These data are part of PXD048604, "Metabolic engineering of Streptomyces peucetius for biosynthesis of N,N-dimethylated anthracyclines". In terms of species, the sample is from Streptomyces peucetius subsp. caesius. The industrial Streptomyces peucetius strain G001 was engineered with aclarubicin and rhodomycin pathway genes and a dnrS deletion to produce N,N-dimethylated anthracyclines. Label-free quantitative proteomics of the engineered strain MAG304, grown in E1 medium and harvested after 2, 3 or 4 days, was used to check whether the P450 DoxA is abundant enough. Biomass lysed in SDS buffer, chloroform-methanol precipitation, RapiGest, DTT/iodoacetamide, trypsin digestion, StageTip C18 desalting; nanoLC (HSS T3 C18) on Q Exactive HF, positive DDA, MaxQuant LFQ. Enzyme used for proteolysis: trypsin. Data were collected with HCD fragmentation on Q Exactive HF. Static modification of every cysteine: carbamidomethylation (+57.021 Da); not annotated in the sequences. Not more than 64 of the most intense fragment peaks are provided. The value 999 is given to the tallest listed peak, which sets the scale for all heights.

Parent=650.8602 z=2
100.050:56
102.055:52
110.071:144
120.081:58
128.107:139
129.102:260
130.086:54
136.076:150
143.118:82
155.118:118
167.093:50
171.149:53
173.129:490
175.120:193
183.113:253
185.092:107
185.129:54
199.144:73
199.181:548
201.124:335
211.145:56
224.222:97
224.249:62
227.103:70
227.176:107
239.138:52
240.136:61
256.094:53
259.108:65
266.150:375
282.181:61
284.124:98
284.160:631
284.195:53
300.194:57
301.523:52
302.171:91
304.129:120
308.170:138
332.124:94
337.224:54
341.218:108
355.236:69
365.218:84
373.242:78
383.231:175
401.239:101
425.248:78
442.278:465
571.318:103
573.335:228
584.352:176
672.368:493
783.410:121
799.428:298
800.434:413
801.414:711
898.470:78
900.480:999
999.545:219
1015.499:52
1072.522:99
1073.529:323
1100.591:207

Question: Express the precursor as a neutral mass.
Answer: 1299.706 Da, found by subtracting 1.00728 from the m/z and multiplying the difference by 2.

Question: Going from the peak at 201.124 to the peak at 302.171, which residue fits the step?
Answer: Between the peaks lies a gap of 101.047, matching threonine (T), for which the residue mass is 101.048.

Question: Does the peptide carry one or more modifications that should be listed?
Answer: No modifications to list.

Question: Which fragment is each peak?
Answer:
175.120  y1
442.278  y4
571.318  y5
672.368  y6
801.414  y7
900.480  y8
999.545  y9
1100.591  y10
201.124  b2
302.171  b3
401.239  b4
425.248  y4-NH3
783.410  y7-H2O
183.113  b2-H2O
284.160  b3-H2O
383.231  b4-H2O
173.129  a2
373.242  a4
171.149  int. VV-CO
199.144  int. VV
211.145  int. PL
227.103  int. EP
282.181  int. TVV-H2O
300.194  int. TVV
102.055  E immonium

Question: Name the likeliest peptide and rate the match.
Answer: VTTVVETEPLGR
P(correct): 0.99

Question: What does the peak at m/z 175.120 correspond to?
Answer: Identity of m/z 175.120: y1 - the last residue (R), charge 1+.

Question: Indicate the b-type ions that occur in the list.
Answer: b2, b3 and b4.